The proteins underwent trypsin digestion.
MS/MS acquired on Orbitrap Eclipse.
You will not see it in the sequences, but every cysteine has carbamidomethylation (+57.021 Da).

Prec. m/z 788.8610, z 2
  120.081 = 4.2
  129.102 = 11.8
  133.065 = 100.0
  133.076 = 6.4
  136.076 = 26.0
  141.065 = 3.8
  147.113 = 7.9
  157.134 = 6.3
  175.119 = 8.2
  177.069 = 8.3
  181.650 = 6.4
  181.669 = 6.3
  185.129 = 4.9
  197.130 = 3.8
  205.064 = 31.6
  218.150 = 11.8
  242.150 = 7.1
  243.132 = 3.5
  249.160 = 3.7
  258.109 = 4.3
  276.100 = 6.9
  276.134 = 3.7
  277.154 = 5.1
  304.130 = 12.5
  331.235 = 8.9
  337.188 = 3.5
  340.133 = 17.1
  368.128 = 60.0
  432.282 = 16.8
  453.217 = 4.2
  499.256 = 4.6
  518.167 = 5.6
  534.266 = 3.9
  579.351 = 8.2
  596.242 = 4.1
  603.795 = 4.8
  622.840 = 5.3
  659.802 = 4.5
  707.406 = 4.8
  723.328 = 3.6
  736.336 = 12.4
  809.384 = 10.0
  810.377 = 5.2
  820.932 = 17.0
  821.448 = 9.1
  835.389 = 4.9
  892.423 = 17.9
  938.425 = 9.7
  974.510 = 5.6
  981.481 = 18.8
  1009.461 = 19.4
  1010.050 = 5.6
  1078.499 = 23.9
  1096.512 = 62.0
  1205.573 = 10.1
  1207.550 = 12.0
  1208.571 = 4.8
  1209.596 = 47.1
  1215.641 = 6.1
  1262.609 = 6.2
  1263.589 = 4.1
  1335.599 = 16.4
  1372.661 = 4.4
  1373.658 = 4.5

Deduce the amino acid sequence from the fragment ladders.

Precursor at m/z 788.8610 and 2+, hence neutral mass 1575.707 Da.

y ladder, read from the C-terminal end, beginning with water plus a proton (19.018):
y1 147.113: +128.095 = K
y2 218.150: +71.037 = A
y3 331.235: +113.085 = L/I
y4 432.282: +101.047 = T
y5 579.351: +147.069 = F
y6 707.406: +128.055 = Q
y7 821.448: +114.042 = N
y8 981.481: +160.033 = C(+57.02)
y9 1096.512: +115.031 = D
y10 1209.596: +113.084 = L/I
y11 1372.661: +163.065 = Y
Remainder from the last y ion to MH+: 204.05 = a gap that could be G + M(+15.99)

b series, read from the N-terminus, beginning at a proton (1.007):
b2 205.064: +204.057 = a gap that could be G + M(+15.99)
b3 368.128: +163.064 = Y
b5 596.242: +228.114 = a gap that could be D + L/I, or E + V

Sequence with mass gaps: (204.057 Da)YLDCNQFTLAK. Leu and Ile weigh the same, so both are written L.

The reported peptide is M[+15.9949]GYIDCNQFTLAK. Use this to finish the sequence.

The gap of 204.057 is M[+15.9949]G, calculated 204.057.
The whole peptide comes to 1575.706 Da, against 1575.707 measured.

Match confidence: high
Fragment assignments:
120.081,imm F
129.102,y1-H2O
136.076,imm Y
141.065,b2-CH4SO
147.113,y1
157.134,int. LA-CO
177.069,a2
185.129,int. LA
205.064,b2
218.150,y2
249.160,int. YI-CO
276.134,int. QF
277.154,int. YI
304.130,b3-CH4SO
331.235,y3
340.133,a3
368.128,b3
432.282,y4
518.167,int. DCNQ
579.351,y5
596.242,b5
707.406,y6
821.448,y7
981.481,y8
1078.499,y9-H2O
1096.512,y9
1209.596,y10
1372.661,y11
1373.658,y11 13C